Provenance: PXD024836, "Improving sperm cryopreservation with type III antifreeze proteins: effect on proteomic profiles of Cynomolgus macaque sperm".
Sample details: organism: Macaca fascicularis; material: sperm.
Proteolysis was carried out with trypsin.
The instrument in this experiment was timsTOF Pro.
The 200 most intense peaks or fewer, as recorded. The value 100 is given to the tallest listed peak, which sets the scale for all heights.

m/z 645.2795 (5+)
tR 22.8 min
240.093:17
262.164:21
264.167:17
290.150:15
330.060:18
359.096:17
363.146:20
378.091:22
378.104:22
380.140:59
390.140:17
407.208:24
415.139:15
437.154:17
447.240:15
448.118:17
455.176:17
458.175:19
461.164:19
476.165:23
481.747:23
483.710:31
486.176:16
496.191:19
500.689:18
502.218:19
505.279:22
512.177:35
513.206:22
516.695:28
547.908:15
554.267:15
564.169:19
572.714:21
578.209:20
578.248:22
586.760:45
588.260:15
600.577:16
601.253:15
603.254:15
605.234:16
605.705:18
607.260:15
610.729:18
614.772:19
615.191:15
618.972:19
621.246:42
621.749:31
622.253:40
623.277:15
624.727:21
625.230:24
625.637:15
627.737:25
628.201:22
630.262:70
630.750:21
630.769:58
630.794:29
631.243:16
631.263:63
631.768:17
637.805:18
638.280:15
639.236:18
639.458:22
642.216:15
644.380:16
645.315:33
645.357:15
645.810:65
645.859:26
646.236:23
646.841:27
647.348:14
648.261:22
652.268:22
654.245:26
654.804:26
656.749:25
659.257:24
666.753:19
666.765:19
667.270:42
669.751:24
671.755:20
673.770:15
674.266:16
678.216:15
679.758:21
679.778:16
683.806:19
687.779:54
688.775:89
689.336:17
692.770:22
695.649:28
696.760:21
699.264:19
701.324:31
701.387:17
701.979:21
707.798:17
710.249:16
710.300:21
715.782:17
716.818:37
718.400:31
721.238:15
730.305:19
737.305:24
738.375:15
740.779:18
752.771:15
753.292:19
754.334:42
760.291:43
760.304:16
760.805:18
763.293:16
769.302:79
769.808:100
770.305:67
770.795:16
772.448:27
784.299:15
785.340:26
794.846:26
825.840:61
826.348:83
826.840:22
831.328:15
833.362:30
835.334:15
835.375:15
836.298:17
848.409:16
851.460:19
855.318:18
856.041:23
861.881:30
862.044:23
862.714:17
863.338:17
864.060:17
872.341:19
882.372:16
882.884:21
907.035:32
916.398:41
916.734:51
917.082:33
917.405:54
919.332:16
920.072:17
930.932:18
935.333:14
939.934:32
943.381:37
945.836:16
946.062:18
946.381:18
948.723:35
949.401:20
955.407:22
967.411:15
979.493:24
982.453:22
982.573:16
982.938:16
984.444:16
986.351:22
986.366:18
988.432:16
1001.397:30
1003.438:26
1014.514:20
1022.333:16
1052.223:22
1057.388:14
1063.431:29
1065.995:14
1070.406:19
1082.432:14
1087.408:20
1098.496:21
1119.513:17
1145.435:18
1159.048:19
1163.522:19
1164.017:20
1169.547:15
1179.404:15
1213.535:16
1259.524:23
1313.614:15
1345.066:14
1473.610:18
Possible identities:
1) VC(cam)TDYSC(cam)VHHSILLYDC(cam)RPEESC(cam)HGK (confidence 90%)
Chemical formula: C134H204N40O45S4 | Calculated monoisotopic mass: 3221.3787 Da | Error: -5.5 ppm | Explained intensity: 21% | Bonds covered: 13 of 25 | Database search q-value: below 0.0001 | Precursor neutral mass: 3221.361 Da
Interpreted peaks: 588.260 [y5], 943.381 [y8 +PEE], 1259.524 [y10 +C(cam)R], 687.779 [y11^2 +D], 769.302 [y12^2 +Y], 513.206 [y12^3], 825.840 [y13^2 +L], 882.372 [y14^2 +L], 1119.513 [y18^2], 862.044 [y21^3 +SC(cam)V], 916.398 [y22^3 +Y], 988.432 [y24^3 +TD], 639.236 [b5], 630.262 [b10^2], 673.770 [b11^2 +S], 730.305 [b12^2 +I], 982.453 [b16^2], 760.304 [y12-H2O^2], 760.805 [y12-NH3^2], 1473.610 [y24-NH3^2], 458.175 [b4-H2O], 621.246 [b5-H2O], 630.769 [b10^2 M+1], 674.266 [b11^2 M+1], 769.808 [y12^2 M+1], 770.305 [y12^2 M+2], 826.348 [y13^2 M+1], 916.734 [y22^3 M+1]